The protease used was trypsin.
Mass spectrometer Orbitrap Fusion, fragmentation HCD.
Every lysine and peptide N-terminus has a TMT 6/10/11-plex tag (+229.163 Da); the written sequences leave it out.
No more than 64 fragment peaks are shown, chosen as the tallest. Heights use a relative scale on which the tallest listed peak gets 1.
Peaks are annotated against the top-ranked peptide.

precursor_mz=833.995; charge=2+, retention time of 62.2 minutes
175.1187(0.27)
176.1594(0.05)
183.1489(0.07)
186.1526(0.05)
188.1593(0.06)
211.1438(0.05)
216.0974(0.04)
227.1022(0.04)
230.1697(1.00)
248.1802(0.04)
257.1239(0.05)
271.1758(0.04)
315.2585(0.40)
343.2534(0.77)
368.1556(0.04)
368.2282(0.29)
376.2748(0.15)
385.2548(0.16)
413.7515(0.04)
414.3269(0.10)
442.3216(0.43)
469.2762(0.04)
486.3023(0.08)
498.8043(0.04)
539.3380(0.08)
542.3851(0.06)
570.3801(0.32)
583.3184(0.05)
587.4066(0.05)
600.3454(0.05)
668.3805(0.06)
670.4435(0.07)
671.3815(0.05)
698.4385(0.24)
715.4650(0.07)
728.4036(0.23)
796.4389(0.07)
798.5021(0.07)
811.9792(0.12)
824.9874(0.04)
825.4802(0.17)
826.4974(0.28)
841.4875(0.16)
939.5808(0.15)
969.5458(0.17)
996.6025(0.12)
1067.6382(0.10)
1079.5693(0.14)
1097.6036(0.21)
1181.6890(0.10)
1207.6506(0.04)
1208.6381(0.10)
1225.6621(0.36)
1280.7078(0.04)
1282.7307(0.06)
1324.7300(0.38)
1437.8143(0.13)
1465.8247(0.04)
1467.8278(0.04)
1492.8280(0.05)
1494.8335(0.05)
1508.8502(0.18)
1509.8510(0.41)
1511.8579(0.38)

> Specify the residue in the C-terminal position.
Arginine, symbol R.

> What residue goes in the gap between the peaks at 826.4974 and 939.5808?
The gap is 113.0834, which matches leucine or isoleucine (L/I), residue mass 113.0841.

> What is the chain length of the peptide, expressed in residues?
Residues: 13.

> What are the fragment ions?
y1 +R = 175.12, y3 +PL = 385.25, y4 +T = 486.30, y5 +N = 600.35, y6 +A = 671.38, y7 +G = 728.40, y8 +L = 841.49, y9 +Q = 969.55, y10 +Q = 1097.60, y11 +Q = 1225.66, y12 +V = 1324.73, b1 +L = 343.25, b2 +V = 442.32, b3 +Q = 570.38, b4 +Q = 698.44, b5 +Q = 826.50, b6 +L = 939.58, b7 +G = 996.60, b8 +A = 1067.64, b9 +N = 1181.69, b10 +T = 1282.73, y2-NH3 = 271.18, y3-NH3 = 368.23, y4-NH3 = 469.28, y5-NH3 = 583.32, y11-H2O = 1207.65, y11-NH3 = 1208.64, a1 = 315.26, a2 = 414.33, a3 = 542.39, a4 = 670.44, a5 = 798.50, parent-H2O++ = 824.99, parent-NH3++ = 825.48, int(PL-CO) = 183.15, int(PL) = 211.14, int(NT) = 216.10, int(QQ) = 257.12, tag ion = 230.17

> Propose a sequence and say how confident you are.
LVQQQLGANTPLR
Match confidence: 99%

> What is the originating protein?
Uncharacterized protein, isoform A (Dmel\CG13627, Q9VC50), residues 621 to 633; it is shared, with other genes numbering 1.